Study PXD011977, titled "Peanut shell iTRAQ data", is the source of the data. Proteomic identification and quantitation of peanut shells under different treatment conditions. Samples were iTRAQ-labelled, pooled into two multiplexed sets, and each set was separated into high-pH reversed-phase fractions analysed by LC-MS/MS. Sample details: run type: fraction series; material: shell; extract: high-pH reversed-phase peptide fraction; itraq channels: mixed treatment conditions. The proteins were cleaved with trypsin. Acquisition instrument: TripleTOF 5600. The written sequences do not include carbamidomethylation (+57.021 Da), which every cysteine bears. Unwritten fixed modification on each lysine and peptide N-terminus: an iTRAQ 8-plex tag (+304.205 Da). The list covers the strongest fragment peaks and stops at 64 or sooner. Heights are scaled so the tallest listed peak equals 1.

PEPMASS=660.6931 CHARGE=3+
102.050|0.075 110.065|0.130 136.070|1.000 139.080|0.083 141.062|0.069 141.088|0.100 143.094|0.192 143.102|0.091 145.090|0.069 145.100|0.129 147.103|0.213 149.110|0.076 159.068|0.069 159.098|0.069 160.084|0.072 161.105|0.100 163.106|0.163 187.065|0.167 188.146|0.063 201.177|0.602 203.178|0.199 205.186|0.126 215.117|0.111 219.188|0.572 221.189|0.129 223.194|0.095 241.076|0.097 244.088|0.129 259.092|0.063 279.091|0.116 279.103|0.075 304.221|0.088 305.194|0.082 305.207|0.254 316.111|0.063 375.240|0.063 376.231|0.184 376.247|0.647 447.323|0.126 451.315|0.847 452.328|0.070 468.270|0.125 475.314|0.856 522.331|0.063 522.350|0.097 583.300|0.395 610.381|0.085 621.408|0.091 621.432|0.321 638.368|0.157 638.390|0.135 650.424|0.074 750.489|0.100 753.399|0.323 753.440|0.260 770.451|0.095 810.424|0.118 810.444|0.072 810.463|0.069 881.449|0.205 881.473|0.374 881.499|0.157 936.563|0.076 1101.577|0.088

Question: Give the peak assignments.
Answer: 316.111 -> int GEE; 376.247 -> b1; 447.323 -> a2; 451.315 -> y1; 475.314 -> b2; 610.381 -> a3; 621.432 -> y3; 638.390 -> b3; 753.399 -> b4; 881.473 -> b5

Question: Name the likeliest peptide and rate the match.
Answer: AVYDQYGEEGLK
Conf.: firm
Other possibilities: -

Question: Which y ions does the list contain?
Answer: y1 and y3.

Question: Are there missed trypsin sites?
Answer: No missed cleavages.

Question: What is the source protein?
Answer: J domain-containing protein (Ahy_A02g006731, A0A445EB96), residues 64 to 75 (shared; other genes: 1).